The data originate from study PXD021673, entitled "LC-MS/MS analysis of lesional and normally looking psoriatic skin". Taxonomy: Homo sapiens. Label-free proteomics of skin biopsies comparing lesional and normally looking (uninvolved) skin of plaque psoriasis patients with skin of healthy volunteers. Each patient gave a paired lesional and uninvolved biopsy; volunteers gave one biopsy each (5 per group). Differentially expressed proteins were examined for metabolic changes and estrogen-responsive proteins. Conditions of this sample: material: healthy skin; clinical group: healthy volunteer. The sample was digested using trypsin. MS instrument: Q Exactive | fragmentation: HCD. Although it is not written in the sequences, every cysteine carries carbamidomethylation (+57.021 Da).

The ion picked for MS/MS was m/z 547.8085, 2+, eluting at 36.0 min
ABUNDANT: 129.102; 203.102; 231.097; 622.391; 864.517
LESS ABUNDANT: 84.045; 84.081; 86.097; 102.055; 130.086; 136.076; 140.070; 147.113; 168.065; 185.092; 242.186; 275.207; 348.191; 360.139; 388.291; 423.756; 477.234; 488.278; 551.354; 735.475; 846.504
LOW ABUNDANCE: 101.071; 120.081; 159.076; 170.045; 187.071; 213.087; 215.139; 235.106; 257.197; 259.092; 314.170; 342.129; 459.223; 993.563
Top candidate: TEELAYLKK - high, 99%
Mods: none | Elemental formula: C50H83N11O16 | Bonds covered: 8 of 8 | Source protein: Keratin, type I cytoskeletal 10 (KRT10, P13645) | Taxon: Homo sapiens | Measured neutral mass: 1093.602 Da | Order taken from the database: none
Fragment matches: 84.05: immonium E-H2O | 84.08: immonium K-NH3 | 86.10: immonium L/I | 102.06: immonium E | 129.10: y(1)-H2O | 130.09: y(1)-NH3 | 136.08: immonium Y | 147.11: y(1) | 203.10: a(2) | 213.09: b(2)-H2O | 231.10: b(2) | 235.11: int AY | 242.19: int LK | 257.20: y(2)-H2O | 259.09: int EE | 275.21: y(2) | 314.17: int ELA | 342.13: b(3)-H2O | 348.19: int LAY | 360.14: b(3) | 388.29: y(3) | 423.76: y(7)-H2O 2+ | 477.23: int ELAY | 488.28: y(8)-H2O 2+ | 551.35: y(4) | 622.39: y(5) | 735.48: y(6) | 846.50: y(7)-H2O | 864.52: y(7) | 993.56: y(8)